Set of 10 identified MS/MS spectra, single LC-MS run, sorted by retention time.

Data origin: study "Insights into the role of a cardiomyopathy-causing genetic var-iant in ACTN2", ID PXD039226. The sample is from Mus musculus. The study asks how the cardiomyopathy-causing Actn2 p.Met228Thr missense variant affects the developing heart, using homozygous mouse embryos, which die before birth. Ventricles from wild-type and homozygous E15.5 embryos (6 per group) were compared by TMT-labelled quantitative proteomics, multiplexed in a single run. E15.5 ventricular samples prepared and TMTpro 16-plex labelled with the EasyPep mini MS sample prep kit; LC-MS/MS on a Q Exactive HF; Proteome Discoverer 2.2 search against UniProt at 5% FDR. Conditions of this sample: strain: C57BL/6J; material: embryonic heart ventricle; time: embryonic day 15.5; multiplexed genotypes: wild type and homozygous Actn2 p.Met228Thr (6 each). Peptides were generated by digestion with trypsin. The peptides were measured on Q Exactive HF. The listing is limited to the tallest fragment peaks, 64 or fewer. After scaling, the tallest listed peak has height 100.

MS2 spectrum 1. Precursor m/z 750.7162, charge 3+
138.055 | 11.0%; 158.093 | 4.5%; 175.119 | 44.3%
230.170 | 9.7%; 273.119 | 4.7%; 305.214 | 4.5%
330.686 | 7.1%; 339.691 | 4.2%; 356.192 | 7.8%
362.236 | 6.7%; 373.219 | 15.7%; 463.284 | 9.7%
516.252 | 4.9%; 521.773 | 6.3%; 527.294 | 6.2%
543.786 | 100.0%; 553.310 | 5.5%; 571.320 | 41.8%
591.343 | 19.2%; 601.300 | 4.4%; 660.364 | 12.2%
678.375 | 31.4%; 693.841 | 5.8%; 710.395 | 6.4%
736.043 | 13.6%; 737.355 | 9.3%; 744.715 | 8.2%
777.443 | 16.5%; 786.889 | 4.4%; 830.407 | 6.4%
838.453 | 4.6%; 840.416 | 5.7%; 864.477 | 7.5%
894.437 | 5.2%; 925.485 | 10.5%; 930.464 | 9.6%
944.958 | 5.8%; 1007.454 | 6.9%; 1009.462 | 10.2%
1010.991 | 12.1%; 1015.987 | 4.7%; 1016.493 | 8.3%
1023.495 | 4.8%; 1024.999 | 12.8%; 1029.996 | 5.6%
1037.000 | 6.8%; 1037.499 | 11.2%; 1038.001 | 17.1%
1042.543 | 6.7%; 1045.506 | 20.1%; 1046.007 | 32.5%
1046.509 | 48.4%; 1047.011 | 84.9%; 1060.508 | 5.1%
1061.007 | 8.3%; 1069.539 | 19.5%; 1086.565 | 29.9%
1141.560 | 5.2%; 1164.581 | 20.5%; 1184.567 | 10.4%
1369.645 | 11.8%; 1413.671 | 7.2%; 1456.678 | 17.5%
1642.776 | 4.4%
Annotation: y1-NH3+ (158.093), y1+ (175.119), int. SGQ (273.119), tag ion (305.214), y3-NH3+ (356.192), b1+ (362.236), y3+ (373.219), b2+ (463.284), y10++ (543.786), y5-H2O+ (553.310), y5+ (571.320), b3+ (591.343), y11++ (601.300), b4-H2O+ (660.364), b4+ (678.375), y13++ (693.841), y6-NH3+ (710.395), y14++ (737.355), precursor-H2O+++ (744.715), b5+ (777.443), y15++ (786.889), y16++ (830.407), y7-NH3+ (838.453), b14++ (840.416), b6+ (864.477), y17++ (894.437), y8-NH3+ (925.485), b16-H2O++ (930.464), y18++ (944.958), b18-NH3++ (1029.996), y10-NH3+ (1069.539), y10+ (1086.565), b9+ (1164.581), y11-NH3+ (1184.567), y13-NH3+ (1369.645), y14-NH3+ (1456.678), y16-NH3+ (1642.776)
Assignment: [+304.2071]-GTQSVSGQDGSSQRPTPTR [high]
PTMs: a TMTpro tag on the N-terminus | Elemental formula: C84[13C]7H153N29[15N]2O35 | Precursor error: -2.4 ppm | Residues whose order the peaks leave open: G7-Q8, G10-R14, P15-T16, P17-T18

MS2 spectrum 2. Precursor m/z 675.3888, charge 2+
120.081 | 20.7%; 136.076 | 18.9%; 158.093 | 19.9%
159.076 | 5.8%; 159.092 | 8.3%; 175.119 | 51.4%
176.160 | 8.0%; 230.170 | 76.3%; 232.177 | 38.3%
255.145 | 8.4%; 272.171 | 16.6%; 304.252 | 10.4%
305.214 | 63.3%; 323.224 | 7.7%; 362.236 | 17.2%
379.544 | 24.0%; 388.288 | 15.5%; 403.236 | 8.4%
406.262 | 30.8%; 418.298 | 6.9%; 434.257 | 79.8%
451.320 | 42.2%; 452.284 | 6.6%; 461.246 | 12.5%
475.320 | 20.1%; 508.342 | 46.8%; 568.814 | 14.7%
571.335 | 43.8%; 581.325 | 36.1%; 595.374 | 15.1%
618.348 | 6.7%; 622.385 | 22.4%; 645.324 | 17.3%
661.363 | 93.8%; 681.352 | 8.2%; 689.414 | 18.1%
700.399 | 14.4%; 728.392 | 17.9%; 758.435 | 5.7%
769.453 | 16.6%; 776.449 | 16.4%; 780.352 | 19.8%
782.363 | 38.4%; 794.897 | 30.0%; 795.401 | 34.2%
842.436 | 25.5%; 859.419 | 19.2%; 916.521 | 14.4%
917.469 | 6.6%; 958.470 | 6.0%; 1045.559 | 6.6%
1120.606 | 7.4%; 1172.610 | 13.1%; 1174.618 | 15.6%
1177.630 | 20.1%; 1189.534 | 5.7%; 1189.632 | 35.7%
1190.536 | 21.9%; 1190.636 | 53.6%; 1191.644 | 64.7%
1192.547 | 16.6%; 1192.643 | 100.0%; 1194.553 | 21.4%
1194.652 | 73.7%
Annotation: y1-NH3+ (158.093), y1+ (175.119), tag ion (305.214), b1+ (362.236), y4+ (461.246), b2+ (475.320), y6+ (661.363), b4+ (689.414), b5-H2O+ (758.435), b5+ (776.449)
Assignment: [+304.2071]-GIVDSITGQR [high]
PTMs: a TMTpro tag on the N-terminus | Elemental formula: C51[13C]7H101N15[15N]2O19 | Precursor error: -0.3 ppm | Residues whose order the peaks leave open: V3-D4, T7-Q9

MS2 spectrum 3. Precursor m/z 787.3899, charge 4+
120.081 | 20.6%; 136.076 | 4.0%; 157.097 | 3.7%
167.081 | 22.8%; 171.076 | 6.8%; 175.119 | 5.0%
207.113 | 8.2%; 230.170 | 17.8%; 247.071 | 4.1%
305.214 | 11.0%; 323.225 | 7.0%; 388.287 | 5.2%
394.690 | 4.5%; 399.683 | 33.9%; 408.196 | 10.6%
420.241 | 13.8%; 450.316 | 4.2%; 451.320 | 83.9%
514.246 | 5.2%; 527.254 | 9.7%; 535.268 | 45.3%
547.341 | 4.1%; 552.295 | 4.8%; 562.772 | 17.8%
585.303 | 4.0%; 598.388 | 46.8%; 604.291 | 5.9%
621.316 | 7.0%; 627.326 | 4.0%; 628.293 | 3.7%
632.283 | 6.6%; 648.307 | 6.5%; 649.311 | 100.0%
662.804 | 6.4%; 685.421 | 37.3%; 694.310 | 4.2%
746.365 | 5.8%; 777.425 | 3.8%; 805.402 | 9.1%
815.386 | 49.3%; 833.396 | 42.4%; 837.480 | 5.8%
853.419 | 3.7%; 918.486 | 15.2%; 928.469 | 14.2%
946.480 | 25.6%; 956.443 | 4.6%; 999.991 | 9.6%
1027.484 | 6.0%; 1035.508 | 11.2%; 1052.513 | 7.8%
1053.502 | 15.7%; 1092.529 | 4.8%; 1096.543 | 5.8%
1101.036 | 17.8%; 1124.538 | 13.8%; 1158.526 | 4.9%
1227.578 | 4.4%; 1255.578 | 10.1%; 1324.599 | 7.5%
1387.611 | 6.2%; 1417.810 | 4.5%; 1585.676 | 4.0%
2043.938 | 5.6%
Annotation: F immonium (120.081), tag ion (305.214), b1+ (420.241), y1+ (451.320), b2+ (535.268), y2+ (598.388), a3+ (621.316), int. PPFER (627.326), b3-NH3+ (632.283), b3+ (649.311), y3+ (685.421), b4+ (746.365), a5+ (805.402), b5-H2O+ (815.386), b5+ (833.396), a6+ (918.486), b6-H2O+ (928.469), b6+ (946.480), b15++ (999.991), b16++ (1035.508), y15++ (1052.513), b17++ (1101.036)
Assignment: [+304.2071]-DDNPSLPPFERPEAEAMC[+57.0215]TSFK[+304.2071] [high]
PTMs: a TMTpro tag on the N-terminus, carbamidomethylation on C18 and a TMTpro tag on K22 | Elemental formula: C125[13C]14H214N30[15N]4O44S2 | Precursor error: -1.3 ppm | Residues whose order the peaks leave open: P8-E15, C18-T19

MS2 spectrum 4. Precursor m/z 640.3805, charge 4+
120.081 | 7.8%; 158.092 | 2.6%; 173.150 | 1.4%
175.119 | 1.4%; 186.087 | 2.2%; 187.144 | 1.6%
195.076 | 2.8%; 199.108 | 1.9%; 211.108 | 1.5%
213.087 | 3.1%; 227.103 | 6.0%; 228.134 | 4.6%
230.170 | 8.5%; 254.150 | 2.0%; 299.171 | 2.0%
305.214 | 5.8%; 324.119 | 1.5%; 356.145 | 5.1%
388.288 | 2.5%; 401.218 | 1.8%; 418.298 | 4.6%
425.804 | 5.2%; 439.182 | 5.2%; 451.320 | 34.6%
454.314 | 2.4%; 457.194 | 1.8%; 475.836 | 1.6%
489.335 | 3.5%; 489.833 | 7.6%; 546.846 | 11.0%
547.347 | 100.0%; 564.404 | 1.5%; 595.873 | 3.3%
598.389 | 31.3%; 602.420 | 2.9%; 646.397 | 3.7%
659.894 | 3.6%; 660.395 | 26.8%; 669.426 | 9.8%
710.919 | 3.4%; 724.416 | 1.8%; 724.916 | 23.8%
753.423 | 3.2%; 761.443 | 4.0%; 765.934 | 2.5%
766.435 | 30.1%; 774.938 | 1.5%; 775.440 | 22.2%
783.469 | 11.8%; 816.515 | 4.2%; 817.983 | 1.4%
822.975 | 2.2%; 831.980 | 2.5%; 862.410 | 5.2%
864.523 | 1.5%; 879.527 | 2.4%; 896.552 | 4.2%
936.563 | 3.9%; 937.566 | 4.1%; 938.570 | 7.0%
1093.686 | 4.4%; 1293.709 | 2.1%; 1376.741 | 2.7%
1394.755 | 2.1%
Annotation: F immonium (120.081), int. NA-CO (158.092), int. NA (186.087), int. PE-CO (199.108), int. DP (213.087), int. PE (227.103), int. LN (228.134), int. LNA (299.171), tag ion (305.214), int. PEE (356.145), b1+ (418.298), b2++ (425.804), y1+ (451.320), b3++ (454.314), int. PEET (457.194), b4++ (489.833), y7-H2O++ (546.846), b5++ (547.347), b6++ (595.873), y2+ (598.389), b7++ (660.395), y3+ (669.426), y10-H2O++ (724.416), b8++ (724.916), y4-NH3+ (766.435), b9++ (775.440), y4+ (783.469), b10-H2O++ (822.975), b10++ (831.980), y5-NH3+ (879.527), y5+ (896.552), b5+ (1093.686)
Assignment: [+304.2071]-LK[+304.2071]GADPEETILNAFK[+304.2071] [high]
PTMs: a TMTpro tag on the N-terminus, a TMTpro tag on K2 and a TMTpro tag on K15 | Elemental formula: C98[13C]21H195N21[15N]6O33 | Precursor error: -0.3 ppm | Residues whose order the peaks leave open: none

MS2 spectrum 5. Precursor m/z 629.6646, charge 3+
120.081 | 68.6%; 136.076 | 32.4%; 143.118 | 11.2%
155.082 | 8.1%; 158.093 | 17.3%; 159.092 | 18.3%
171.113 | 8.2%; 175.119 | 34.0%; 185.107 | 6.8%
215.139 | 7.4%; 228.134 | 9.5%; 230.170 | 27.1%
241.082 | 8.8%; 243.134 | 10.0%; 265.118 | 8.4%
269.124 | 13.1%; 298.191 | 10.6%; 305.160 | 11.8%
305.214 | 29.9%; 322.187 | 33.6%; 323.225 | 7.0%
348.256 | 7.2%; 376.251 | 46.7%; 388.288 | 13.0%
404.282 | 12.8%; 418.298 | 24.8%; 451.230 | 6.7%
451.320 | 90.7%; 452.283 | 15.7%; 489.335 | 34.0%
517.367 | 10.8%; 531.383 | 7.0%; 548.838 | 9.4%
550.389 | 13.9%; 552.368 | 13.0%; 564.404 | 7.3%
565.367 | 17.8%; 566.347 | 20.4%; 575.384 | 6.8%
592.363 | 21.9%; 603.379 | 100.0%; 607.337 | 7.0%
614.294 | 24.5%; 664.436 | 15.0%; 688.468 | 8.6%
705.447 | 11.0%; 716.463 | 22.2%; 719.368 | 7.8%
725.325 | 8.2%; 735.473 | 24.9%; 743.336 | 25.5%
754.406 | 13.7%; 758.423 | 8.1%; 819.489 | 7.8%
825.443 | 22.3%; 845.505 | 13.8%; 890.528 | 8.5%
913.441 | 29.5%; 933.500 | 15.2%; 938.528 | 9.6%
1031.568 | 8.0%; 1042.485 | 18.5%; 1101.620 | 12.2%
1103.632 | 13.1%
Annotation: F immonium (120.081), Y immonium (136.076), int. GI-CO (143.118), y1-NH3+ (158.093), int. GI (171.113), y1+ (175.119), int. LE-CO (215.139), int. LN (228.134), int. LE (243.134), y2-NH3+ (305.160), tag ion (305.214), y2+ (322.187), a1+ (348.256), b1+ (376.251), y3+ (451.230), b2+ (489.335), a3+ (575.384), b3+ (603.379), y4+ (614.294), a4+ (688.468), b4+ (716.463), y5-H2O+ (725.325), y5+ (743.336), b5+ (845.505), y7+ (913.441), b7+ (1031.568), y8+ (1042.485)
Assignment: [+304.2071]-ALNLEEGIEYEFR [high]
PTMs: a TMTpro tag on the N-terminus | Elemental formula: C79[13C]7H132N18[15N]2O27 | Precursor error: -1.4 ppm | Residues whose order the peaks leave open: none

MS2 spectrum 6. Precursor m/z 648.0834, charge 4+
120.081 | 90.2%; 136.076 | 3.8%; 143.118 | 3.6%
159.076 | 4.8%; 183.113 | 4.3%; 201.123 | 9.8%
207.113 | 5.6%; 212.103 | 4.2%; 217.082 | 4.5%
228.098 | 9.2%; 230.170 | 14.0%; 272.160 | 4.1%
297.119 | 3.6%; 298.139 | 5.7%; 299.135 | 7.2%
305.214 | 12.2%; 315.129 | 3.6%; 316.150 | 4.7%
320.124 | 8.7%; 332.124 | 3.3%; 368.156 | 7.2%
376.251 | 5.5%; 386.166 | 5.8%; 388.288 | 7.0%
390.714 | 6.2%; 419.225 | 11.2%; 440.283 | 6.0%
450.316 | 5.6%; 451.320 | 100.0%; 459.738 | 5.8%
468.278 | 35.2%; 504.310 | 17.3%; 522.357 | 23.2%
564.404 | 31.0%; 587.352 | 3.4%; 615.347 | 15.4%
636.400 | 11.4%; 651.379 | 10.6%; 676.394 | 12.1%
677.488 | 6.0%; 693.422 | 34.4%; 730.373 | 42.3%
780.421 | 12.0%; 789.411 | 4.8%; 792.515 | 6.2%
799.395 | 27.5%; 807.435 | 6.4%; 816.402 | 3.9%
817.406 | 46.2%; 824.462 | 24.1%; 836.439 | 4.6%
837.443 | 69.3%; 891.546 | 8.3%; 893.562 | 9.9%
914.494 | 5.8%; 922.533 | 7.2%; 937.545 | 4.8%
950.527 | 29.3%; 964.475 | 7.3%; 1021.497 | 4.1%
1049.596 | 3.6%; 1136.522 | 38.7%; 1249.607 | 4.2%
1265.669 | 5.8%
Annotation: F immonium (120.081), Y immonium (136.076), int. SA (159.076), int. LS-H2O (183.113), int. LS (201.123), int. SAI (272.160), int. DLS-H2O (298.139), tag ion (305.214), int. DLS (316.150), int. FGD (320.124), a1+ (440.283), y1+ (451.320), b1+ (468.278), y2+ (522.357), a2+ (587.352), b2+ (615.347), y3+ (636.400), y4-NH3+ (676.394), y4+ (693.422), b3+ (730.373), a4+ (789.411), b4-H2O+ (799.395), y5-NH3+ (807.435), b4+ (817.406), y5+ (824.462), y6+ (937.545), b5+ (964.475), b6+ (1021.497), b7+ (1136.522), b8+ (1249.607)
Assignment: [+304.2071]-YFDSFGDLSSASAIMGNAK[+304.2071] [high]
PTMs: a TMTpro tag on the N-terminus and a TMTpro tag on K19 | Elemental formula: C103[13C]14H179N23[15N]4O36S | Precursor error: -1.3 ppm | Residues whose order the peaks leave open: S9-A13

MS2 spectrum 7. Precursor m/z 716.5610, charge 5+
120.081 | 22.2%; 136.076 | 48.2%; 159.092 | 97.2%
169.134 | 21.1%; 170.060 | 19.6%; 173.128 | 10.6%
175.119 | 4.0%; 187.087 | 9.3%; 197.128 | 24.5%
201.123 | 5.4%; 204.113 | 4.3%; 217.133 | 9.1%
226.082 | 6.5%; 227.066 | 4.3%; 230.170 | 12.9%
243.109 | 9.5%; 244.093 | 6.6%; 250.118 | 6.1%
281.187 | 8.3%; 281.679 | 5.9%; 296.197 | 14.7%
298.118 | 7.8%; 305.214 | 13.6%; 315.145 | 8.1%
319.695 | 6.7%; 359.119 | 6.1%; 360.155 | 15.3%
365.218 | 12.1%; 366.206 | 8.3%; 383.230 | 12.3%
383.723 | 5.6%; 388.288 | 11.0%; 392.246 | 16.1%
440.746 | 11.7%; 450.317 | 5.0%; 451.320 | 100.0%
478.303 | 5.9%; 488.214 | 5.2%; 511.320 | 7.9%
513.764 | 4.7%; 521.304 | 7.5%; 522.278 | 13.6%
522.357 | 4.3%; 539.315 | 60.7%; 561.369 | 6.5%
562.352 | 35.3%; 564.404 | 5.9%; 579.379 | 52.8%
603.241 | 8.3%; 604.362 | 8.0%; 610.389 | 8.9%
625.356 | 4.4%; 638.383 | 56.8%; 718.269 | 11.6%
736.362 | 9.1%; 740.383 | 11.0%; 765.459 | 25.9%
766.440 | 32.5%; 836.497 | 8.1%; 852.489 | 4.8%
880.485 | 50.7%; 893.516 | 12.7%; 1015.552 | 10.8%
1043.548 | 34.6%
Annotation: F immonium (120.081), Y immonium (136.076), W immonium (159.092), int. PV-CO (169.134), int. SI-CO (173.128), int. PV (197.128), int. SI (201.123), int. QN (243.109), int. DQ (244.093), y2-NH3++ (281.679), int. PVV (296.197), tag ion (305.214), int. WQ (315.145), int. DQD (359.119), int. DPF (360.155), y3++ (383.230), b1+ (392.246), y1+ (451.320), int. PFDQ (488.214), a2+ (511.320), b2-H2O+ (521.304), b2+ (539.315), y2-H2O+ (561.369), y2-NH3+ (562.352), y2+ (579.379), int. PFDQD (603.241), a3+ (610.389), int. PVVSIE (625.356), b3+ (638.383), int. PFDQDD (718.269), y3+ (765.459), b4+ (766.440), y4+ (836.497), a5+ (852.489), b5+ (880.485), y5+ (893.516), a6+ (1015.552), b6+ (1043.548)
Assignment: [+304.2071]-SFVQNYPVVSIEDPFDQDDWGAWQK[+304.2071] [fairly high]
PTMs: a TMTpro tag on the N-terminus and a TMTpro tag on K25 | Elemental formula: C153[13C]14H238N34[15N]4O49 | Precursor error: +1.0 ppm | Residues whose order the peaks leave open: P7-W20

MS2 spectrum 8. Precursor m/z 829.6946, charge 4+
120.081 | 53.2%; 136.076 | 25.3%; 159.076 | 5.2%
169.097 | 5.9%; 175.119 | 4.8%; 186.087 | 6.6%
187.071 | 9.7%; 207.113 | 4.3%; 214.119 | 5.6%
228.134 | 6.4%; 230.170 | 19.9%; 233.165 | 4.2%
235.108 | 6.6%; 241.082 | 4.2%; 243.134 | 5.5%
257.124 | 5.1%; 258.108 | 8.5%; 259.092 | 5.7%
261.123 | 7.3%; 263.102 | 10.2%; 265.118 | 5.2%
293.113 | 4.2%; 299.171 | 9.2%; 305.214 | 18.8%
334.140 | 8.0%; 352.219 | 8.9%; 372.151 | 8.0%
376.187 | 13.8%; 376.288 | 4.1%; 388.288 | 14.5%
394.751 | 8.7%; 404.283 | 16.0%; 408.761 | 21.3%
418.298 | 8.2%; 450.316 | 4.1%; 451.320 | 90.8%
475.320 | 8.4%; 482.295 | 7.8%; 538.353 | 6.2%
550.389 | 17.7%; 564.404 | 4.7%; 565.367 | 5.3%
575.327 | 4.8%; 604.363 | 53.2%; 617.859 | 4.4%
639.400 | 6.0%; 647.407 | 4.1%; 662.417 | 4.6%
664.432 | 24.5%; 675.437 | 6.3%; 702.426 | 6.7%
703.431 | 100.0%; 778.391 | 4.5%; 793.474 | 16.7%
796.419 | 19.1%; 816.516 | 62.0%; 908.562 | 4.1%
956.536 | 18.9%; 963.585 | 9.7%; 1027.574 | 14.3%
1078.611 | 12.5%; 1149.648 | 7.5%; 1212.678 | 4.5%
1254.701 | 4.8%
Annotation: F immonium (120.081), Y immonium (136.076), int. DA-CO (159.076), int. AN (186.087), int. DA (187.071), int. AY-CO (207.113), int. VN (214.119), int. NL (228.134), int. AY (235.108), int. EE-H2O (241.082), int. IE (243.134), int. ANA (257.124), int. DAA (258.108), int. EE (259.092), int. FD (263.102), int. YE-CO (265.118), int. YE (293.113), int. NAI (299.171), tag ion (305.214), int. FDA (334.140), int. ADAN (372.151), int. LFD (376.187), a1+ (376.288), b1+ (404.283), y1+ (451.320), b2+ (475.320), y2+ (550.389), b3+ (604.363), y3-NH3+ (647.407), y3+ (664.432), a4+ (675.437), b4+ (703.431), y4+ (793.474), b5+ (816.516), y5+ (956.536), b6+ (963.585), y6+ (1027.574), b7+ (1078.611), b8+ (1149.648), y8+ (1254.701)
Assignment: [+304.2071]-VAEVLFDAADANAIEEVNLAYENVK[+304.2071] [high]
PTMs: a TMTpro tag on the N-terminus and a TMTpro tag on K25 | Elemental formula: C136[13C]14H237N31[15N]4O48 | Precursor error: -1.2 ppm | Residues whose order the peaks leave open: A9-V17, N18-L19

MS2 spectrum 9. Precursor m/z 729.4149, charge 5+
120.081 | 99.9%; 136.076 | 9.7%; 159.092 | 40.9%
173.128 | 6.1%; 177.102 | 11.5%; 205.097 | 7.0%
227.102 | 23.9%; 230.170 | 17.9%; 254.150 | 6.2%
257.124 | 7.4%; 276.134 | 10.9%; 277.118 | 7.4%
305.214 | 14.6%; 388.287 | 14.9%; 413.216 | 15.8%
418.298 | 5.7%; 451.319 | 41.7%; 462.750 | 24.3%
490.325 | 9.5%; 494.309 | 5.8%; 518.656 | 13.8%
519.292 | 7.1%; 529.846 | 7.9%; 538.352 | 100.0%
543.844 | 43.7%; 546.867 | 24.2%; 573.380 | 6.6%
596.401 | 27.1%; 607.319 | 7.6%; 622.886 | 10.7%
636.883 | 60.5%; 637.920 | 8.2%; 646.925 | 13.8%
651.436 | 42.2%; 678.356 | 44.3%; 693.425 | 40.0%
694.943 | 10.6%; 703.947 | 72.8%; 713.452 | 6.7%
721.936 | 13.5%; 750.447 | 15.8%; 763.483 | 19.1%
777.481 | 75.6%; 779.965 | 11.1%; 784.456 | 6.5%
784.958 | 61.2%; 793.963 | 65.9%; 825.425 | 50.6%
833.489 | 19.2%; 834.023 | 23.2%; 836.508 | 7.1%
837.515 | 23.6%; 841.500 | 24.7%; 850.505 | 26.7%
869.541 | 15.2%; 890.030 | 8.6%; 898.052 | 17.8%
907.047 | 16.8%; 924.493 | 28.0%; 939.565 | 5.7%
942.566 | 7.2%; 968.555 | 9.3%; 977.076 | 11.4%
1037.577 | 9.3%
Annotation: F immonium (120.081), Y immonium (136.076), W immonium (159.092), int. QQ (257.124), int. FQ (276.134), tag ion (305.214), y1+ (451.319), b3++ (494.309), y2+ (538.352), b4++ (543.844), b5++ (636.883), y3+ (651.436), b6++ (693.425), b7++ (721.936), b8++ (750.447), b9-H2O++ (784.958), b9++ (793.963), y4+ (837.515), b10-H2O++ (841.500), b10++ (850.505), b11++ (907.047), b12++ (942.566), y5+ (968.555), b13-H2O++ (977.076)
Assignment: [+304.2071]-K[+304.2071]YSVWIGGSILASLSTFQQMWISK[+304.2071] [high]
PTMs: a TMTpro tag on the N-terminus, a TMTpro tag on K1 and a TMTpro tag on K24 | Elemental formula: C152[13C]21H271N33[15N]6O43S | Precursor error: -2.3 ppm | Residues whose order the peaks leave open: K1-S3, S13-Q19
Apparently also in the isolation window: [+304.2071]-GMGGAFVLVLYDEIK[+304.2071]K[+304.2071]YV, charge 4, m/z 729.43; its peaks: b4+ (607.319), b5+ (678.356), y3+ (713.452), b6+ (825.425), b7+ (924.493), b8+ (1037.577)

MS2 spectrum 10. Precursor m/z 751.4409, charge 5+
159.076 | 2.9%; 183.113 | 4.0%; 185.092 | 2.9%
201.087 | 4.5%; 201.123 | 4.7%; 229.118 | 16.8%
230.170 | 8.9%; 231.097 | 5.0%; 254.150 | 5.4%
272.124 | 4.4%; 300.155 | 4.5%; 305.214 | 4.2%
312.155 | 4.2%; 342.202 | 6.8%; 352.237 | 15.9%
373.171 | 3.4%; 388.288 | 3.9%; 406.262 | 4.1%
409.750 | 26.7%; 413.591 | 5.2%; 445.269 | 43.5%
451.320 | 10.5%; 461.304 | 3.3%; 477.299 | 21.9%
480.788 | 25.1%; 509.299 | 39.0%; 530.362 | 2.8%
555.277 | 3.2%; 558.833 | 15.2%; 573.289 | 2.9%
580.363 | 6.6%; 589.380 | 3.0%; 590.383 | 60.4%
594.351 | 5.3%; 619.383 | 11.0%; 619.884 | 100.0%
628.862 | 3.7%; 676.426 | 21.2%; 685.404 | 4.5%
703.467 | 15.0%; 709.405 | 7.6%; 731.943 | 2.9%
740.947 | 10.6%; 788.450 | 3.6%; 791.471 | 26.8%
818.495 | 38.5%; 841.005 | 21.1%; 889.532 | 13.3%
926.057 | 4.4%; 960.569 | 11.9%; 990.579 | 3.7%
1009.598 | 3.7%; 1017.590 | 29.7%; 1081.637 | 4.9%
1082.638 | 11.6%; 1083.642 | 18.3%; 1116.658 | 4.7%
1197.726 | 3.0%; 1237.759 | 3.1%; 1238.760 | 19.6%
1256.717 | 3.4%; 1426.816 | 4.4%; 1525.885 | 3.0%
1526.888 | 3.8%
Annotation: int. AS (159.076), int. SL-H2O (183.113), int. AE (201.087), int. SL (201.123), int. LD (229.118), int. TE (231.097), int. AEA (272.124), int. LDA (300.155), tag ion (305.214), int. LLD (342.202), int. TAEA (373.171), b1+ (406.262), y5+++ (413.591), y1+ (451.320), b2+ (477.299), int. PK[+304.2071] (530.362), y2+ (580.363), b3+ (590.383), y5++ (619.884), y6++ (676.426), b4+ (703.467), y3+ (709.405), y7-H2O++ (731.943), y7++ (740.947), int. PK[+304.2071]EE (788.450), y8++ (791.471), b5+ (818.495), y9++ (841.005), b6+ (889.532), y11++ (926.057), b7+ (960.569), y12++ (990.579), b8+ (1017.590), b9+ (1116.658), y5+ (1238.760), b11-H2O+ (1256.717)
Assignment: [+304.2071]-TALLDAAGVASLLTTAEAVVTEIPK[+304.2071]EEK[+304.2071] [high]
PTMs: a TMTpro tag on the N-terminus, a TMTpro tag on K25 and a TMTpro tag on K28 | Elemental formula: C149[13C]21H289N33[15N]6O53 | Precursor error: +1.0 ppm | Residues whose order the peaks leave open: A10-A16, A18-V19, P24-K25